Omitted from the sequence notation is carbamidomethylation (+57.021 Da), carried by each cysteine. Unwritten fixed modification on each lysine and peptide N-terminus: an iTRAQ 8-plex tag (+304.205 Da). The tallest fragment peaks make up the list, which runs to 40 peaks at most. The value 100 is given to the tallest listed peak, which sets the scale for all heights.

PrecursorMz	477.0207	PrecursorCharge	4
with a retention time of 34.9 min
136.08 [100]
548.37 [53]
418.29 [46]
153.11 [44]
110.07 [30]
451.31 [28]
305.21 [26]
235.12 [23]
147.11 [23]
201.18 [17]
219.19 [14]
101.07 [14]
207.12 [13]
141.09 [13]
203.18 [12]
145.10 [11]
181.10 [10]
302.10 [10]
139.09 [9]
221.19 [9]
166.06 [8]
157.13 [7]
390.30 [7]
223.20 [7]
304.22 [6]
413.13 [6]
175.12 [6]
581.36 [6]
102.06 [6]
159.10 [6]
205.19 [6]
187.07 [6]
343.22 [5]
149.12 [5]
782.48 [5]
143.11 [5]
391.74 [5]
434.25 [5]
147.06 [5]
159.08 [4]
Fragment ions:
- y1 +K, 451.31
- y2 +P, 548.37
- y3++ +H, 343.22
- y4 +P, 782.48
- y4++, 391.74
- b1 +I, 418.29
- b2 +Y, 581.36
- a1, 390.30
- internal-GE-CO, 159.08
- internal-GE, 187.07
- internal-PH, 235.12
- internal-GED, 302.10
- Q immonium, 101.07
- E immonium, 102.06
- H immonium, 110.07
- Y immonium, 136.08
- intact tag, 305.21
Peptide: IYQGEDLPHPK
Est. probability: 99%
Molecular formula: C73[13C]14H137N21[15N]2O24
Calculated monoisotopic mass: 1904.0617 Da
Precursor error: -4.2 ppm
Matched intensity: 60%
Bonds covered: 6 of 10
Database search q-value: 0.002
Residues whose order the peaks leave open: Q3-L7

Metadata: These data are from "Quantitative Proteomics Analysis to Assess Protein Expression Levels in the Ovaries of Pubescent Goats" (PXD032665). Sample origin: Capra hircus. Cleavage enzyme: trypsin. MS instrument: Q Exactive HF.